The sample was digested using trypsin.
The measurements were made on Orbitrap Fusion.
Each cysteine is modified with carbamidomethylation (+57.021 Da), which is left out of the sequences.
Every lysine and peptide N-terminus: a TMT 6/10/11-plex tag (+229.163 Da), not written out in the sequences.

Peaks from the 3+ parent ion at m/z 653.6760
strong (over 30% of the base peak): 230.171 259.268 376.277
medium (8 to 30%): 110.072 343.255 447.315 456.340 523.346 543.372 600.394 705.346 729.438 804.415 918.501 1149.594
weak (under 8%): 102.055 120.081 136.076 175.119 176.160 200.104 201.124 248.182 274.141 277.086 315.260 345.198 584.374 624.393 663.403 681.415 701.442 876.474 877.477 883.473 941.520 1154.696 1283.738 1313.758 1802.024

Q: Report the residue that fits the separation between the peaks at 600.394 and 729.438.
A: A residue mass of 129.043, that of glutamate (E), matches the observed gap of 129.044.

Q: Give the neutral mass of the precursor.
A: 1958.006 Da, calculated as (m/z − 1.00728) × 3.

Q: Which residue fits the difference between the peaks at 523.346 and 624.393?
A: Delta = 101.047; match: threonine (T) (residue mass 101.048).

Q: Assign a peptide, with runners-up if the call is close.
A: IISGEM[Oxidation]EADSGTFK - 99%

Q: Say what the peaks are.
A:
| m/z | ion |
|---|---|
| 102.055 | imm(E) |
| 120.081 | imm(F) |
| 230.171 | intact tag |
| 315.260 | a1 |
| 343.255 | b1 |
| 376.277 | y1 |
| 456.340 | b2 |
| 523.346 | y2 |
| 543.372 | b3 |
| 600.394 | b4 |
| 624.393 | y3 |
| 663.403 | y4-H2O |
| 681.415 | y4 |
| 701.442 | a5 |
| 729.438 | b5 |
| 876.474 | b6 |
| 877.477 | b6 isotope |
| 883.473 | y6 |
| 941.520 | b7-CH4SO |

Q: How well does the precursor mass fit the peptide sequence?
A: theoretical_mz=653.6764; error=-0.5 ppm.